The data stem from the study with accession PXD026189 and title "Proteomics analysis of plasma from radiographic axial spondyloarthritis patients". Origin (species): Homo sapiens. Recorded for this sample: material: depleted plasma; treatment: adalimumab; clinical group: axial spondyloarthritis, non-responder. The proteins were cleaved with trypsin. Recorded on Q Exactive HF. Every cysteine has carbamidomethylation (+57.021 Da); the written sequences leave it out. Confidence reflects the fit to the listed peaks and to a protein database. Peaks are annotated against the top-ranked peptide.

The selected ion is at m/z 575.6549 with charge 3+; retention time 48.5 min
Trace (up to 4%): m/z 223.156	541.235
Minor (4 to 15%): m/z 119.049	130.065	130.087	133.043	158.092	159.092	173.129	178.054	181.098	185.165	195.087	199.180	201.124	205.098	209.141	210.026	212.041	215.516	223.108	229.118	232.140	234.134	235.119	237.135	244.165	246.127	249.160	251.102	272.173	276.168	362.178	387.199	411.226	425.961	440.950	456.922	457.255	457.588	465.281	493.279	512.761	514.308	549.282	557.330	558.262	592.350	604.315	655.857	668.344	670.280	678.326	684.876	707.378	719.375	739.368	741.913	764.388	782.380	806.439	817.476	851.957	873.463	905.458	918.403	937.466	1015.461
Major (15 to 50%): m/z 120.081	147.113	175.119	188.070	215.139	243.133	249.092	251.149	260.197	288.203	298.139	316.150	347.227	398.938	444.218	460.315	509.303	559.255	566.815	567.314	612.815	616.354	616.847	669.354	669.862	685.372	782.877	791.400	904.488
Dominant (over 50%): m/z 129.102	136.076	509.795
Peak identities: y1-NH3 (158.092), y1 (175.119), a2 (215.139), b2 (243.133), y2 (288.203), a4 (465.281), b4 (493.279), y9++ (509.795), y4 (514.308), y10++ (567.314), b5 (592.350), y11++ (616.847), y12++ (685.372), b6 (707.378), b13++ (719.375), y13++ (741.913), b7 (764.388), y14++ (806.439)
Top hit: LELHVDGPPPRPQ(+0.98)LR
Estimated probability: 95%
PTMs: deamidation on Q13
Mass error: +3.4 ppm
Bond coverage: 10 of 14
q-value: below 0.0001
Source protein: Alpha-1B-glycoprotein (A1BG, P04217)
Location: 392-406
Observed mass: 1723.943 Da
Order taken from the database: P8-R11, P12-Q13